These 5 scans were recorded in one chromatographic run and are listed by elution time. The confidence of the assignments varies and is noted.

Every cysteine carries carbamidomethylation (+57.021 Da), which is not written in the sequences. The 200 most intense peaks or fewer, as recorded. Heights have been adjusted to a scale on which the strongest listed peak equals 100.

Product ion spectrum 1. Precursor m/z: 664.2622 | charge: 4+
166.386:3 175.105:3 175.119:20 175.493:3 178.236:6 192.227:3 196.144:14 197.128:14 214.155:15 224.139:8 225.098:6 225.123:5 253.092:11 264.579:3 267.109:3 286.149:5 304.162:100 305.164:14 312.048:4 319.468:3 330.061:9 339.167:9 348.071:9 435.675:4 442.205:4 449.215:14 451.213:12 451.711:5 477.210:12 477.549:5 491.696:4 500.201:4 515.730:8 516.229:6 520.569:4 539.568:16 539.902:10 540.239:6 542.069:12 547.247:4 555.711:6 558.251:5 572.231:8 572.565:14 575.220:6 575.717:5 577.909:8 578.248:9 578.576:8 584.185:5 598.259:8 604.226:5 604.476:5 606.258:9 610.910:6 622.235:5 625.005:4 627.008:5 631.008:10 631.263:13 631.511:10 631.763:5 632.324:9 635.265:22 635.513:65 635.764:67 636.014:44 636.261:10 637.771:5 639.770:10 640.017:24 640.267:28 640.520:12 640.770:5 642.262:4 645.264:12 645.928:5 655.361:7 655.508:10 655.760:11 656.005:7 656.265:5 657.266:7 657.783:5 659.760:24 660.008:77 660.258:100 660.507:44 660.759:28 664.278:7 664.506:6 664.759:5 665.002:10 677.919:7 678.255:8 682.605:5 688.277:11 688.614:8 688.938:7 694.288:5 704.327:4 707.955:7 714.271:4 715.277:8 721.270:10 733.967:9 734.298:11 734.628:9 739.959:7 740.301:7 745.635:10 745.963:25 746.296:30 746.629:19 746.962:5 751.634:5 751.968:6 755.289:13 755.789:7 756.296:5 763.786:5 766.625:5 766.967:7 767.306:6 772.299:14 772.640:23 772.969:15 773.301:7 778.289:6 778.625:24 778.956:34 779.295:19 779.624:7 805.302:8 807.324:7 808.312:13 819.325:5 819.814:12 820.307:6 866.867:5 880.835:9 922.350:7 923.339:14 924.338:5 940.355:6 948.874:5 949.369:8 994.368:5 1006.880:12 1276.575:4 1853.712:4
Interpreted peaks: 175.119 [y1], 304.162 [y2], 547.247 [y4], 435.675 [y6(2+)], 500.201 [y7(2+)], 622.235 [y9(2+)], 572.231 [y13(3+)], 677.919 [y16(3+)], 766.625 [y18(3+)], 575.220 [y18(4+)], 940.355 [b8], 745.963 [b18(3+)], 286.149 [y2-18], 451.213 [y7-98(2+)], 515.730 [y8-98(2+)], 555.711 [y8-18(2+)], 637.771 [y10-98(2+)], 224.139 [b2-18], 225.123 [b2-17], 339.167 [b3-18], 477.210 [b4-17], 606.258 [b5-17], 807.324 [b7-18], 808.312 [b7-17], 922.350 [b8-18], 923.339 [b8-17], 994.368 [b9-17], 755.289 [b13-17(2+)], 819.325 [b14-18(2+)], 819.814 [b14-17(2+)], 214.155 [a2], 639.770 [parent-98(4+)], 659.760 [parent-18(4+)], 660.008 [parent-17(4+)], 305.164 [y2 iso1], 451.711 [y7-98(2+) iso1], 516.229 [y8-98(2+) iso1], 572.565 [y13(3+) iso1], 640.017 [parent-98(4+) iso1], 640.267 [parent-98(4+) iso2], 640.520 [parent-98(4+) iso3], 660.258 [parent-17(4+) iso1], 660.507 [parent-17(4+) iso2], 660.759 [parent-17(4+) iso3], 678.255 [y16(3+) iso1], 746.296 [b18(3+) iso1], 746.629 [b18(3+) iso2], 746.962 [b18(3+) iso3], 755.789 [b13-17(2+) iso1], 756.296 [b13-17(2+) iso2], 766.967 [y18(3+) iso1], 767.306 [y18(3+) iso2], 924.338 [b8-17 iso1]
First choice: QLDHESDDADREDEERS(ph)QDER
Posterior probability: 0.99
Precursor neutral mass: 2653.020 Da
Residues the ladder does not order: Q1-D3, H4-E5, S6-D8, A9-E12, D13-E14, R16-S17

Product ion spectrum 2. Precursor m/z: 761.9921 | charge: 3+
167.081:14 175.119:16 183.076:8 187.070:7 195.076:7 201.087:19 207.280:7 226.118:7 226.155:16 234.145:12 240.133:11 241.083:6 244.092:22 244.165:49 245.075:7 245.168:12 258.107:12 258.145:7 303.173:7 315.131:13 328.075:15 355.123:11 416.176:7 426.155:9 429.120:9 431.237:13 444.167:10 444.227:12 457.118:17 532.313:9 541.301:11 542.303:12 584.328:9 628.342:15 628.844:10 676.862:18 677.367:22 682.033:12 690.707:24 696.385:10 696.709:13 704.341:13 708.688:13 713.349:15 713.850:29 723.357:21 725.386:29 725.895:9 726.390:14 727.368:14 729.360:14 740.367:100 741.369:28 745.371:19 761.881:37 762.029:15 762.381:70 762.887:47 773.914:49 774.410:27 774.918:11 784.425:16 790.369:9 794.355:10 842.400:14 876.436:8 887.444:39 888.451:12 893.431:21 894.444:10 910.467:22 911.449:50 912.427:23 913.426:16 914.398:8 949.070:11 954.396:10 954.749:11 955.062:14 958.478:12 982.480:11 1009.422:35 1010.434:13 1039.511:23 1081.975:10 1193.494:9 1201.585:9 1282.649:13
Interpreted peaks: 532.313 [y5], 887.444 [y8], 444.227 [y8(2+)], 958.478 [y9], 1201.585 [y12], 258.107 [b3], 416.176 [b5], 258.145 [y5-17(2+)], 914.398 [b11-98], 888.451 [y8 iso1]
First choice: AGEASAES(ph)TGAADGAAPEEGEAKK
Posterior probability: 0.50
Other contenders: AGEASAEST(ph)GAADGAAPEEGEAKK (0.25); AGEAS(ph)AESTGAADGAAPEEGEAKK (0.10)
Precursor neutral mass: 2282.954 Da

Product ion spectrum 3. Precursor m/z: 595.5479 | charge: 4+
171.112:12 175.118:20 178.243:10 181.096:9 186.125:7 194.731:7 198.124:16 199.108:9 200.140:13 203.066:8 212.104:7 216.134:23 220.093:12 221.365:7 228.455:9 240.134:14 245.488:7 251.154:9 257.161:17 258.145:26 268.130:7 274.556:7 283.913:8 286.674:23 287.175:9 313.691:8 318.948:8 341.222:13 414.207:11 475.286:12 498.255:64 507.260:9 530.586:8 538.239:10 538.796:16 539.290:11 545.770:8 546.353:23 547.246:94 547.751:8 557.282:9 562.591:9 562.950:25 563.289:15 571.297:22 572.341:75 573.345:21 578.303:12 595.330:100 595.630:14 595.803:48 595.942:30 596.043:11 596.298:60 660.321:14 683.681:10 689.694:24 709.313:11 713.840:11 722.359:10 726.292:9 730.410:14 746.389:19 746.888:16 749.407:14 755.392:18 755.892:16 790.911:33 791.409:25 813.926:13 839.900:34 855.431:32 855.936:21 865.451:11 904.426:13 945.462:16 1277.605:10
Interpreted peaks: 475.286 [y4], 572.341 [y5], 286.674 [y5(2+)], 749.407 [y14(2+)], 813.926 [y15(2+)], 216.134 [b2], 839.900 [b15(2+)], 904.426 [b16(2+)], 257.161 [y2-18], 258.145 [y2-17], 755.392 [y7-17], 198.124 [b2-18], 199.108 [b2-17], 790.911 [b15-98(2+)], 855.431 [b16-98(2+)], 287.175 [y5(2+) iso1], 573.345 [y5 iso1], 791.409 [b15-98(2+) iso1], 855.936 [b16-98(2+) iso1]
First choice: SKS(ph)QNKENLRPASSAEPTVQK
Posterior probability: 0.85
Precursor neutral mass: 2378.162 Da
Residues the ladder does not order: S1-K2, S3-K6, N8-A15, T18-K21

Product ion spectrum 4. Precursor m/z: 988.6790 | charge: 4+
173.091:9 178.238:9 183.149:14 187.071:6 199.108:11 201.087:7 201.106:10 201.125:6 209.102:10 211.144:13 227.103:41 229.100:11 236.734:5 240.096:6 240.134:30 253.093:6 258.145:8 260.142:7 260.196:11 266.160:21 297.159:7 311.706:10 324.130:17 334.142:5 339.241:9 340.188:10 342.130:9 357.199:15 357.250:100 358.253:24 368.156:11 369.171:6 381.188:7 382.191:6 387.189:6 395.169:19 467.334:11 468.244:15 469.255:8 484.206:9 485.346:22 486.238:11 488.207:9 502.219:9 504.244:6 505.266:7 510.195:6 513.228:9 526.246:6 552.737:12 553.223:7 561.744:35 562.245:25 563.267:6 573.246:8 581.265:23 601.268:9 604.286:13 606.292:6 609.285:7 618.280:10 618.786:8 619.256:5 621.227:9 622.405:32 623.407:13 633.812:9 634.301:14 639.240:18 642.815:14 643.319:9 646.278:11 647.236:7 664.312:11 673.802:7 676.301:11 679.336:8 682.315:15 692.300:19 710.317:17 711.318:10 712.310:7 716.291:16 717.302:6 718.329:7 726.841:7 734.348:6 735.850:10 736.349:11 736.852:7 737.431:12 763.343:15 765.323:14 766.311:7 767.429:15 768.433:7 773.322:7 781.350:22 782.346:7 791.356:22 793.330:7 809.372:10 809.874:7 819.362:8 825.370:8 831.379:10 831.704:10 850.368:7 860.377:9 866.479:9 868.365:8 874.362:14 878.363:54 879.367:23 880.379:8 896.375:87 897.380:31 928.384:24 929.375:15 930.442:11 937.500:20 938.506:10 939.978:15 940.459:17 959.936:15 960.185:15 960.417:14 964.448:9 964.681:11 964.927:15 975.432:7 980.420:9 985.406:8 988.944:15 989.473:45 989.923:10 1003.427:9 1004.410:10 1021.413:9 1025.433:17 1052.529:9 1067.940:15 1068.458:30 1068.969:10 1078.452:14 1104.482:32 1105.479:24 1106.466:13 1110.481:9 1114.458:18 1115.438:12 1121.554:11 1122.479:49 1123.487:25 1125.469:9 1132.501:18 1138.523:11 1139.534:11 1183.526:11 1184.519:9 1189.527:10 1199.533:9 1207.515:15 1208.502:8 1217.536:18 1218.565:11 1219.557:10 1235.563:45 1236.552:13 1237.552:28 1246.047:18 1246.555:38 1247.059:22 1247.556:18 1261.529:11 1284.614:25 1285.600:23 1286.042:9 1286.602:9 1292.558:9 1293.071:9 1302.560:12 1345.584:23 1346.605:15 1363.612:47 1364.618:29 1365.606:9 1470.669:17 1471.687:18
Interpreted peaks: 260.196 [y2], 357.250 [y3], 485.346 [y4], 622.405 [y5], 311.706 [y5(2+)], 737.431 [y6], 866.479 [y7], 937.500 [y8], 469.255 [y8(2+)], 1052.529 [y9], 258.145 [b2], 387.189 [b3], 502.219 [b4], 573.246 [b5], 710.317 [b6], 781.350 [b7], 896.375 [b8], 1122.479 [b10], 561.744 [b10(2+)], 1235.563 [b11], 618.280 [b11(2+)], 1363.612 [b12], 682.315 [b12(2+)], 1068.458 [b19(2+)], 339.241 [y3-18], 467.334 [y4-18], 1121.554 [y10-98], 601.268 [y10-18(2+)], 1284.614 [y11-98], 642.815 [y11-98(2+)], 1470.669 [y13-98], 735.850 [y13-98(2+)], 809.372 [y14-98(2+)], 928.384 [y16-18(2+)], 1003.427 [y18-98(2+)], 1246.047 [y22-98(2+)], 1286.042 [y22-18(2+)], 240.134 [b2-18], 369.171 [b3-18], 484.206 [b4-18], 692.300 [b6-18], 763.343 [b7-18], 878.363 [b8-18], 975.432 [b9-18], 488.207 [b9-18(2+)], 1104.482 [b10-18], 552.737 [b10-18(2+)], 553.223 [b10-17(2+)], 1217.536 [b11-18], 609.285 [b11-18(2+)], 1345.584 [b12-18], 1346.605 [b12-17], 673.802 [b12-17(2+)], 1110.481 [b20-17(2+)], 1183.526 [b21-18(2+)], 173.091 [internal-AE-28], 183.149 [internal-PL-28], 187.071 [internal-DA], 199.108 [internal-PE-28], 201.087 [internal-AE], 201.106 [internal-PM-28], 209.102 [internal-AH], 211.144 [internal-PL], 227.103 [internal-PE], 229.100 [internal-PM], 253.093 [internal-DH], 260.142 [internal-MK], 266.160 [internal-HK], 324.130 [internal-DAH], 334.142 [internal-FGE], 340.188 [internal-PEI], 342.130 [internal-DPE], 357.199 [internal-PMK], 381.188 [internal-DHK], 395.169 [internal-DAHA], 468.244 [internal-PEIQ], 486.238 [internal-PMKE], 716.291 [internal-PMKEDD], 358.253 [y3 iso1], 562.245 [b10(2+) iso1], 618.786 [b11(2+) iso1], 623.407 [y5 iso1], 643.319 [y11-98(2+) iso1], 711.318 [b6 iso1], 736.349 [y13-98(2+) iso1], 736.852 [y13-98(2+) iso2], 809.874 [y14-98(2+) iso1], 879.367 [b8-18 iso1], 897.380 [b8 iso1], 938.506 [y8 iso1], 1068.969 [b19(2+) iso1], 1105.479 [b10-18 iso1], 1123.487 [b10 iso1], 1246.555 [y22-98(2+) iso1], 1247.059 [y22-98(2+) iso2], 1247.556 [y22-98(2+) iso3], 1364.618 [b12 iso1]
First choice: EKEDAHADPEIQPMKEDDGTFGEYS(ph)DAEDHKPLK
Posterior probability: 0.99
Precursor neutral mass: 3950.687 Da
Residues the ladder does not order: E1-K2, P9-E10, P13-G19, T20-S25, L33-K34

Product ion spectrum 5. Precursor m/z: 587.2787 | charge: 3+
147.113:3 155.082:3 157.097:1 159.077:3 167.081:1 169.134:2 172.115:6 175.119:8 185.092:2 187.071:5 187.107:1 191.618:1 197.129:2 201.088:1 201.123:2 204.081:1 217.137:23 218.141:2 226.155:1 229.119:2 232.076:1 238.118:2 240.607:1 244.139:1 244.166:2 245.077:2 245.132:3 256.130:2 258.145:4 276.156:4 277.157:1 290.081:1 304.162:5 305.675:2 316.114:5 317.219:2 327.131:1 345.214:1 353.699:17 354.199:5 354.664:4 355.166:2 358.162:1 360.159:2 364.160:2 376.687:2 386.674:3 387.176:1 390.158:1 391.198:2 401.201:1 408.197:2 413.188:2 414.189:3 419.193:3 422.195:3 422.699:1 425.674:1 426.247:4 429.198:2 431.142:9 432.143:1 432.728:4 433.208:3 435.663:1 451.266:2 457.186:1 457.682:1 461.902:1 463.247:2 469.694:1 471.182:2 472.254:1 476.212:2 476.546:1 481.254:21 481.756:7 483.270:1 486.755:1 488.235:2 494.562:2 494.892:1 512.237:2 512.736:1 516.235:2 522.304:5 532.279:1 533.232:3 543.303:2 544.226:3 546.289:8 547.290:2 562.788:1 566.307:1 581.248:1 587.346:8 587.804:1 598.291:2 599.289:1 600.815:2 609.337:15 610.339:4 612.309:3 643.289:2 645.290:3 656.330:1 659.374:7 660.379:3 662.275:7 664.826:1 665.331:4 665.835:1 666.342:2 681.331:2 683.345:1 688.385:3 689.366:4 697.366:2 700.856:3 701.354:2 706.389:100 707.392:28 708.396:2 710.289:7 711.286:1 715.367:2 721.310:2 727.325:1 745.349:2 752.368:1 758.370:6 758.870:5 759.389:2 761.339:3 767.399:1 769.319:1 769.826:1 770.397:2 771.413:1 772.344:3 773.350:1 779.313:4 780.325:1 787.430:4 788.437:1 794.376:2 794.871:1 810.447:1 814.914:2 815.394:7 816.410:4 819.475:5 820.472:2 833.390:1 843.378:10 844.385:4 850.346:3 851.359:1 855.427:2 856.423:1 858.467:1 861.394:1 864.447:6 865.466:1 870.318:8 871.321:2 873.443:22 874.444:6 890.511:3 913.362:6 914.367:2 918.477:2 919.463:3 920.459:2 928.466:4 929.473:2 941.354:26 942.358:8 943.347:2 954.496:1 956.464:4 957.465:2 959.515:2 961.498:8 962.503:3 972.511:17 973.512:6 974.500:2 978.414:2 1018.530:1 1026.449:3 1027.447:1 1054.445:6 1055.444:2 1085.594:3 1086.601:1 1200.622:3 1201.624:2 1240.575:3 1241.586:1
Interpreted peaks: 175.119 [y1], 451.266 [y3], 522.304 [y4], 609.337 [y5], 706.389 [y6], 353.699 [y6(2+)], 819.475 [y7], 890.511 [y8], 581.248 [b5], 710.289 [b6], 870.318 [b7], 435.663 [b7(2+)], 941.354 [b8], 471.182 [b8(2+)], 1054.445 [b9], 688.385 [y6-18], 689.366 [y6-17], 426.247 [b4-98], 483.270 [b5-98], 612.309 [b6-98], 772.344 [b7-98], 386.674 [b7-98(2+)], 843.378 [b8-98], 422.195 [b8-98(2+)], 956.464 [b9-98], 913.362 [a8], 1026.449 [a9], 157.097 [internal-PS-28], 159.077 [internal-SA], 167.081 [internal-PS-18], 185.092 [internal-PS], 187.071 [internal-GE], 201.123 [internal-SI], 204.081 [internal-CA-28], 232.076 [internal-CA], 238.118 [internal-PSA-18], 244.139 [internal-RS], 256.130 [internal-PSA], 258.145 [internal-SIG], 277.157 [internal-YI], 290.081 [internal-EC], 419.193 [internal-PSAY], 532.279 [internal-PSAYI], 354.199 [y6(2+) iso1], 387.176 [b7-98(2+) iso1], 422.699 [b8-98(2+) iso1], 610.339 [y5 iso1], 707.392 [y6 iso1], 708.396 [y6 iso2], 711.286 [b6 iso1], 773.350 [b7-98 iso1], 820.472 [y7 iso1], 844.385 [b8-98 iso1], 871.321 [b7 iso1], 914.367 [a8 iso1], 942.358 [b8 iso1], 957.465 [b9-98 iso1], 1027.447 [a9 iso1], 1055.444 [b9 iso1]
First choice: S(ph)RSIGECALPSAYIR
Posterior probability: 0.50
Other contenders: SRS(ph)IGECALPSAYIR (0.45)
Precursor neutral mass: 1758.814 Da

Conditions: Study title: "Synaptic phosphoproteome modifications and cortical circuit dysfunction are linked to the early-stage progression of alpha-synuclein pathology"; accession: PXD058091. The sample was prepared from Mus musculus. The sample: strain: C57; material: sensorimotor cortex homogenate; treatment: alpha-synuclein preformed fibrils; time: 3 months post-injection; extract: phosphopeptide enrichment (PolyMAC). The proteins underwent trypsin digestion. Fragment spectra were generated by HCD and measured on Orbitrap Fusion Lumos.